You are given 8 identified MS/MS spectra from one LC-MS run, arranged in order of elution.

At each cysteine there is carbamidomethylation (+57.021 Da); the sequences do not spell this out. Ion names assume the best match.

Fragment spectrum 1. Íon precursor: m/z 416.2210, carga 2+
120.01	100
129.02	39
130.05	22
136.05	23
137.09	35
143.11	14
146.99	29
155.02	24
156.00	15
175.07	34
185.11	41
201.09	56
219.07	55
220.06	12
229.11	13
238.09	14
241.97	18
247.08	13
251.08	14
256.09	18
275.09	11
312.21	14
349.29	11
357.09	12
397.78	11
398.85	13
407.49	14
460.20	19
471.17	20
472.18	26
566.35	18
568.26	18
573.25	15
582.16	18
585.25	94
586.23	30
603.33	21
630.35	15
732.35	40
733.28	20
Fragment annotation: 120.01 is F immonium; 185.11 is y1; 219.07 is a2; 229.11 is b2-H2O; 238.09 is y2-H2O; 247.08 is b2; 256.09 is y2; 357.09 is y3; 471.17 is y4; 568.26 is y5-NH3; 585.25 is y5; 586.23 is y5 isotope; 630.35 is b6-NH3; 732.35 is y6; 733.28 is y6 isotope
Assignment: VFNNTAR(+10.01) [firm, 99%]
Theoretical neutral mass: 830.4274 Da; Explained intensity: 49%; Cleavages seen: 6 of 6; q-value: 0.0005; Measured neutral mass: 830.427 Da

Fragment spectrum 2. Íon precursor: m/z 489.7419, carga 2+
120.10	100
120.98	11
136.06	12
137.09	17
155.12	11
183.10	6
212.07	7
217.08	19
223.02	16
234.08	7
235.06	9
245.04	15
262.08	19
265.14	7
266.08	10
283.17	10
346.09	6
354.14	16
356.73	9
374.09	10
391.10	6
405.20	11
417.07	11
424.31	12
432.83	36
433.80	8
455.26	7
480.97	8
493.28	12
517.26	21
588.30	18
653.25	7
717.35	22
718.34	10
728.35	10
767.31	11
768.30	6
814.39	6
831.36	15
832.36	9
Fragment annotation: 136.06 is Y immonium; 137.09 is y1-H2O; 155.12 is y1; 234.08 is a2; 245.04 is b2-NH3; 262.08 is b2; 265.14 is y2-H2O; 266.08 is y2-NH3; 283.17 is y2; 354.14 is y3; 374.09 is b3-NH3; 391.10 is b3; 480.97 is parent-H2O 2+; 517.26 is y4; 588.30 is y5; 717.35 is y6; 718.34 is y6 isotope; 814.39 is y7-NH3; 831.36 is y7; 832.36 is y7 isotope
Assignment: FNEAYAQK(+8.01) [firm, 99%]
Theoretical neutral mass: 977.4698 Da; Explained intensity: 45%; Cleavages seen: 7 of 7; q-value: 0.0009; Protein match: Trehalose-phosphatase (TPS2, P31688); Measured neutral mass: 977.469 Da

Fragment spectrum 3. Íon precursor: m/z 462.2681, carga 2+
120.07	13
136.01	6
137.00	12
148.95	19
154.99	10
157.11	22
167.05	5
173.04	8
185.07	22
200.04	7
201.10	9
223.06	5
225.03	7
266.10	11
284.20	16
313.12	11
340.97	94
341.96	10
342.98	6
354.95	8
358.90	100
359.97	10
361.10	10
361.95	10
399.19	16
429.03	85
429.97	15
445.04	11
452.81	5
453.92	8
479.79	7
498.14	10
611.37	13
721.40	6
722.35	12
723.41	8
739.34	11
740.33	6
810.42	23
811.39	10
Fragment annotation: 137.00 is y1-H2O; 154.99 is y1; 157.11 is a2; 167.05 is b2-H2O; 185.07 is b2; 266.10 is y2-H2O; 284.20 is y2; 313.12 is b3; 399.19 is y3; 498.14 is y4; 611.37 is y5; 721.40 is y6-H2O; 722.35 is y6-NH3; 739.34 is y6; 740.33 is y6 isotope; 810.42 is y7; 811.39 is y7 isotope
Assignment: IAQLVDEK(+8.01) [firm, 99%]
Theoretical neutral mass: 922.5215 Da; Explained intensity: 32%; Cleavages seen: 7 of 7; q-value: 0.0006; Protein match: Glutamine--tRNA ligase (GLN4, P13188); Measured neutral mass: 922.522 Da

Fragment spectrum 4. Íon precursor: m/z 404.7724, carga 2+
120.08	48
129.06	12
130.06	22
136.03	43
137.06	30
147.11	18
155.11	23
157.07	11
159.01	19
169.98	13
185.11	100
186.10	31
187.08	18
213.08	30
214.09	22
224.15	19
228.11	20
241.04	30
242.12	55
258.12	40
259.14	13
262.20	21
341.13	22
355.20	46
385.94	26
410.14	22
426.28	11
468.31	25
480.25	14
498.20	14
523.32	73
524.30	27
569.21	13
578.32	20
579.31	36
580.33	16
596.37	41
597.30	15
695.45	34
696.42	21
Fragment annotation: 155.11 is y1; 185.11 is a2; 213.08 is b2; 224.15 is y2-H2O; 242.12 is y2; 341.13 is b3; 355.20 is y3; 426.28 is a4; 468.31 is y4; 578.32 is y5-H2O; 596.37 is y5; 597.30 is y5 isotope; 695.45 is y6
Assignment: IVQLLSK(+8.01) [firm, 99%]
Theoretical neutral mass: 807.5309 Da; Explained intensity: 40%; Cleavages seen: 6 of 6; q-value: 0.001; Measured neutral mass: 807.530 Da

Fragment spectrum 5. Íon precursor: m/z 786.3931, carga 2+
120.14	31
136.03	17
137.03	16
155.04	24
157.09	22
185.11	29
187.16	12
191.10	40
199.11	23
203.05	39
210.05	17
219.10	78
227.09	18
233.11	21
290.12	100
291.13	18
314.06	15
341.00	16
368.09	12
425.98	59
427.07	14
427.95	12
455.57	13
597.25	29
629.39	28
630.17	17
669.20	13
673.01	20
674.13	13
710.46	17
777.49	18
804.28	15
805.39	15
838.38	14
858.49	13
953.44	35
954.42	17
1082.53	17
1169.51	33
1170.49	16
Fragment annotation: 120.14 is F immonium; 155.04 is y1; 191.10 is a2; 219.10 is b2; 290.12 is b3; 368.09 is y3; 597.25 is y5; 710.46 is y6; 777.49 is parent-H2O 2+; 838.38 is y7; 953.44 is y8; 954.42 is y8 isotope; 1082.53 is y9; 1169.51 is y10; 1170.49 is y10 isotope
Assignment: AFALSEDQINDNVK(+8.01) [firm, 99%]
Theoretical neutral mass: 1570.7718 Da; Explained intensity: 49%; Cleavages seen: 10 of 13; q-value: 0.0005; Protein match: Alpha-1,3/1,6-mannosyltransferase ALG2 (ALG2, P43636); Measured neutral mass: 1570.772 Da

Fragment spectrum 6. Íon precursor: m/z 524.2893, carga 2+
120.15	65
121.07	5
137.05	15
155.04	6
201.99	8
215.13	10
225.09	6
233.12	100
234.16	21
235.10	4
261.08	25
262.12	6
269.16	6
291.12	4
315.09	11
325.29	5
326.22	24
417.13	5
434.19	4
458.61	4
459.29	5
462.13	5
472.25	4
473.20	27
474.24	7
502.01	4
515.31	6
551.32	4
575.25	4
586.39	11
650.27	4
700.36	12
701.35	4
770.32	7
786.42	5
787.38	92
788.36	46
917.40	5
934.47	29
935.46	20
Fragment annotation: 120.15 is F immonium; 137.05 is y1-H2O; 155.04 is y1; 233.12 is a2; 261.08 is b2; 269.16 is y2; 326.22 is y3; 434.19 is a4; 462.13 is b4; 473.20 is y4; 474.24 is y4 isotope; 515.31 is parent-H2O 2+; 575.25 is b5; 586.39 is y5; 700.36 is y6; 701.35 is y6 isotope; 770.32 is y7-NH3; 787.38 is y7; 788.36 is y7 isotope; 917.40 is y8-NH3; 934.47 is y8; 935.46 is y8 isotope
Assignment: LFSNLFGNK(+8.01) [firm, 99%]
Theoretical neutral mass: 1046.5640 Da; Explained intensity: 82%; Cleavages seen: 8 of 8; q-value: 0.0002; Measured neutral mass: 1046.564 Da

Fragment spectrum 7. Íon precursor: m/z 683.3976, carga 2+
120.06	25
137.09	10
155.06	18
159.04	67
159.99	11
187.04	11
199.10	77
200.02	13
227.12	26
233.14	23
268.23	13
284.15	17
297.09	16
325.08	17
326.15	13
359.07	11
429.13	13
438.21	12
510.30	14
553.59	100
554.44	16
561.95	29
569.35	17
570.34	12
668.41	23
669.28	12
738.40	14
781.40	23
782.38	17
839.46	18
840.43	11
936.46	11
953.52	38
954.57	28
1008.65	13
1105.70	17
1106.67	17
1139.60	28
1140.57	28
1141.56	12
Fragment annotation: 137.09 is y1-H2O; 155.06 is y1; 159.04 is W immonium; 199.10 is a2; 227.12 is b2; 268.23 is y2; 510.30 is y4; 738.40 is y6; 839.46 is y7; 840.43 is y7 isotope; 936.46 is y8-NH3; 953.52 is y8; 954.57 is y8 isotope; 1139.60 is y9
Assignment: LLWNTLDELLK(+8.01) [firm, 99%]
Theoretical neutral mass: 1364.7795 Da; Explained intensity: 42%; Cleavages seen: 7 of 10; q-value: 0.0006; Protein match: Exocyst complex component SEC3 (SEC3, P33332); Measured neutral mass: 1364.781 Da

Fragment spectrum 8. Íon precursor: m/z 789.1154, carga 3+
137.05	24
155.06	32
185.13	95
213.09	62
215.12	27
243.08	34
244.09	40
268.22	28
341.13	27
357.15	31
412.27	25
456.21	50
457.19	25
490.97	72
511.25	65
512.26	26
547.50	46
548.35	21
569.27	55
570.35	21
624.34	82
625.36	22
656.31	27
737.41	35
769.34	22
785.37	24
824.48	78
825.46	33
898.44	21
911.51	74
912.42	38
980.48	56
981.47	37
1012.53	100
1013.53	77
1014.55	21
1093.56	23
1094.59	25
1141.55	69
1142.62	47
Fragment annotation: 137.05 is y1-H2O; 155.06 is y1; 185.13 is a2; 213.09 is b2; 268.22 is y2; 341.13 is b3; 456.21 is b4; 511.25 is y4; 512.26 is y4 isotope; 547.50 is b10-H2O 2+; 569.27 is b5; 570.35 is b5 isotope; 624.34 is y5; 625.36 is y5 isotope; 656.31 is b6; 737.41 is y6; 824.48 is y7; 825.46 is y7 isotope; 911.51 is y8; 912.42 is y8 isotope; 980.48 is b9-H2O; 981.47 is b9-H2O isotope; 1012.53 is y9; 1013.53 is y9 isotope; 1093.56 is b10-H2O; 1094.59 is b10-NH3; 1141.55 is y10; 1142.62 is y10 isotope
Assignment: IVQDISQLTLLETSSLINELK(+8.01) [firm, 99%]
Theoretical neutral mass: 2364.3243 Da; Explained intensity: 79%; Cleavages seen: 14 of 20; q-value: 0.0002; Protein match: Large ribosomal subunit protein bL12m (MNP1, P53163); Measured neutral mass: 2364.324 Da

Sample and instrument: Sample origin: Saccharomyces cerevisiae. Digestion was done with trypsin. Fragmentation was carried out by HCD, with Orbitrap Fusion as the instrument. Expect fragment mass errors of up to 0.5 m/z.